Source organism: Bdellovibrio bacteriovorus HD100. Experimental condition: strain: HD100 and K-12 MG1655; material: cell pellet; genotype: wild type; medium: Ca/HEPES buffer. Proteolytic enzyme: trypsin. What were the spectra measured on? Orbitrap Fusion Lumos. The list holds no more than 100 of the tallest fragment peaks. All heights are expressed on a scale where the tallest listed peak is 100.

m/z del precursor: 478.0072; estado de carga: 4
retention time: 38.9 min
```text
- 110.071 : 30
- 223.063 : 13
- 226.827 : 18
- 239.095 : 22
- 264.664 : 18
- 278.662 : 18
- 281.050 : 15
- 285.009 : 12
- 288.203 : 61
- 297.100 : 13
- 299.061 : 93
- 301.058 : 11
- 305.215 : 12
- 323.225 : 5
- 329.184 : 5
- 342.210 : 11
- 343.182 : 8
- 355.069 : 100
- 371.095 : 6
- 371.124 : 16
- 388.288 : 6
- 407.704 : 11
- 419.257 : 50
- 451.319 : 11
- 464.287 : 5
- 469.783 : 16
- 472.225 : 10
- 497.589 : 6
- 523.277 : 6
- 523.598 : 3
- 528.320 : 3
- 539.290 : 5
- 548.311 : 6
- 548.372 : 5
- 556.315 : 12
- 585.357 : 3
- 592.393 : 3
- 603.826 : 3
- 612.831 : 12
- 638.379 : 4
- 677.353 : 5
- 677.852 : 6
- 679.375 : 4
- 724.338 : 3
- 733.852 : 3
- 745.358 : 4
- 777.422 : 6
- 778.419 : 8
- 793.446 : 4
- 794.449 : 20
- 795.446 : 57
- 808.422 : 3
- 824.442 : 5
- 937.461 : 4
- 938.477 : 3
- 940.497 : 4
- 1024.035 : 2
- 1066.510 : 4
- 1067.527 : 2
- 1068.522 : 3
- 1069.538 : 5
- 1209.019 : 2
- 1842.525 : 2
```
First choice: (tmtpro)-NHEEEMK(tmtpro)DLR, high
Modified residues: a TMTpro tag on the N-terminus and a TMTpro tag on K7
Molecular formula: C68[13C]14H135N19[15N]4O26S
Monoisotopic mass: 1908.0020 Da
Intensity explained: 32%
Cleavages seen: 6 of 9
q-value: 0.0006
Protein match: Keratin, type I cytoskeletal 10 (KRT10, P13645)
Residues whose order the peaks leave open: M6-D8, L9-R10
Fragment ions: 288.20 y2; 419.26 b1; 110.07 Imm-H; 278.66 b2^2; 305.22 intact tag; 612.83 y7^2; 556.32 b2; 407.70 b4^2; 472.23 b5^2; 343.18 b3^2; 548.31 y6^2; 497.59 y9^3; 677.85 y8^2 M+1; 539.29 b2-NH3; 677.35 y8^2; 679.38 int MK(tmtpro)D; 528.32 a2; 808.42 int EMK(tmtpro)D; 603.83 y7-H2O^2